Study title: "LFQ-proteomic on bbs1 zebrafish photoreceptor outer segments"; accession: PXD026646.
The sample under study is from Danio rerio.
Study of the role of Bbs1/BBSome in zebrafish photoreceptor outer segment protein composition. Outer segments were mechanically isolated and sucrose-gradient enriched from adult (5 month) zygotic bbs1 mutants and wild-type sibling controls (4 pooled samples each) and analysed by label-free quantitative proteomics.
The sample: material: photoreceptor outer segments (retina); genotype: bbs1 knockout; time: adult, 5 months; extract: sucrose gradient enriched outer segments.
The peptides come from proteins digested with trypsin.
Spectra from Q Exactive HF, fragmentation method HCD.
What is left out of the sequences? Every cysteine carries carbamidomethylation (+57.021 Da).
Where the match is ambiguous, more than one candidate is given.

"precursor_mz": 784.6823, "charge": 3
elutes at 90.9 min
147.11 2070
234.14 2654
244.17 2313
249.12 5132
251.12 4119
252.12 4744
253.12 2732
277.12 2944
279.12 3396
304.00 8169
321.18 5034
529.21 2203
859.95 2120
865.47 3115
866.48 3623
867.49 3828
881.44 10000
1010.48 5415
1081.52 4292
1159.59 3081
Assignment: EFTGFDALENM[+15.9949]AEGDQFLSSK (fairly confident, 90%)
Mods: oxidation on M11
Molecular formula: C102H150N24O38S
Calculated mass: 2351.0264 Da
Precursor mass error: -0.5 ppm
Precursor neutral mass: 2351.025 Da
Residues whose order the peaks leave open: E1-F2, T3-M11, G14-L18
Peak identities: 147.11 is y1 +K; 234.14 is y2 +S; 321.18 is y3 +S; 881.44 is y8; 1010.48 is y9 +E; 1081.52 is y10 +A; 277.12 is b2 +EF; 249.12 is a2